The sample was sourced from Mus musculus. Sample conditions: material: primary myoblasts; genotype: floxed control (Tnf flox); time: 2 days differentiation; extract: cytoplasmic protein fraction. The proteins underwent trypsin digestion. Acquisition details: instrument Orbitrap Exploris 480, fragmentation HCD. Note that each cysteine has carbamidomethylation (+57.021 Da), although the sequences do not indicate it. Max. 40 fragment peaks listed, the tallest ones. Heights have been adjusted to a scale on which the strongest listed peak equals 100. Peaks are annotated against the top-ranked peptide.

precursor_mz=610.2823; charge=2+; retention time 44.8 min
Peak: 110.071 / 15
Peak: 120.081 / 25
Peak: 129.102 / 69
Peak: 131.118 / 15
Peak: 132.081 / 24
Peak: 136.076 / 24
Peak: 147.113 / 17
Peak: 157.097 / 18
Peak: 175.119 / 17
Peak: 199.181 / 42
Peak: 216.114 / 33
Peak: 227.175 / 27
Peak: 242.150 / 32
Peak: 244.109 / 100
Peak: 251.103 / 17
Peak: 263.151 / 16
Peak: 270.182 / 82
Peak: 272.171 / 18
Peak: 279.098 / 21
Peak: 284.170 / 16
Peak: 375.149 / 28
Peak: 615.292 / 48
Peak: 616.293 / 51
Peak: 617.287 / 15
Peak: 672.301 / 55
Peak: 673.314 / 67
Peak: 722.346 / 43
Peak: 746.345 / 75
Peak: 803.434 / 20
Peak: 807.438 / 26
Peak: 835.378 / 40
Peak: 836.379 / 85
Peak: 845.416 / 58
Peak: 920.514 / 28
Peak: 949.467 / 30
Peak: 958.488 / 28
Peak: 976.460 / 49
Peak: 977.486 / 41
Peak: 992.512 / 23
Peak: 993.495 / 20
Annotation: 147.113 (y1), 284.170 (y2), 746.345 (y6), 845.416 (y7), 976.460 (y8), 244.109 (b2), 375.149 (b3), 129.102 (y1-H2O), 672.301 (y5-NH3), 216.114 (a2), 110.071 (Imm-H), 120.081 (Imm-F)
Best hit: GWMVGFEEHK
Confidence in the match: very high
Other contenders: -
Chemical formula: C56H78N14O15S
Precursor error: +0.7 ppm
Matched intensity: 37%
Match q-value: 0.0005
From protein: Dysferlin (Dysf, Q9ESD7)
Organism: Mus musculus
Neutral mass: 1218.550 Da